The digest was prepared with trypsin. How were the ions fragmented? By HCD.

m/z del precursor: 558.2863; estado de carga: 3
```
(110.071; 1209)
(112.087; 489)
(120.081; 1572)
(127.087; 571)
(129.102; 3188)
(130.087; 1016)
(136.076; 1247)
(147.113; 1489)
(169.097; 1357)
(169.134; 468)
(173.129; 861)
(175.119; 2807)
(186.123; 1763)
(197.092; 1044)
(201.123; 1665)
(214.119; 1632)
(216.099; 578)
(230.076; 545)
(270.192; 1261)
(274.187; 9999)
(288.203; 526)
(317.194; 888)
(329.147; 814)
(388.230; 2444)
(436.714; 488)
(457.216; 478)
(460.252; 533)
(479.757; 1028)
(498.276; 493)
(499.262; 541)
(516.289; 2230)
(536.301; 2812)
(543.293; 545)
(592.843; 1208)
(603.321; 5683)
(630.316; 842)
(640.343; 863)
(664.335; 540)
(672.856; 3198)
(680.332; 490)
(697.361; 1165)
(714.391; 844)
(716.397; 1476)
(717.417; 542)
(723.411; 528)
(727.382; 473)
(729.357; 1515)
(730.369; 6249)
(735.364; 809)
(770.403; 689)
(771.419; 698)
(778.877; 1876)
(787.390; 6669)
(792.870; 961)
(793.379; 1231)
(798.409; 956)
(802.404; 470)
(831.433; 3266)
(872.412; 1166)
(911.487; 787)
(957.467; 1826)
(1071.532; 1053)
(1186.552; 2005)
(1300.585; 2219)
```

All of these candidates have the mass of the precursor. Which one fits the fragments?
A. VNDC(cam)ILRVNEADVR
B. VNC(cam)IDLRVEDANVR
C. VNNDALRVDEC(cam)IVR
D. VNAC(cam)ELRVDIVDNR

Answer: A (VNDC(cam)ILRVNEADVR). Matching b and y ions: 12 for A, 9 for B, 6 for C and 4 for D.

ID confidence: firm
Ions assigned: y1 (175.119); y2 (274.187); y4 (460.252); y7 (802.404); y8²⁺ (479.757); y9²⁺ (536.301); y10²⁺ (592.843); y11²⁺ (672.856); y12²⁺ (730.369); y13²⁺ (787.390); b2 (214.119); b3 (329.147); y11-NH3²⁺ (664.335); y13-NH3²⁺ (778.877); b2-NH3 (197.092); a2 (186.123); ND internal (230.076); LR internal (270.192); RVNE internal (499.262); Imm-R-NH3 (112.087)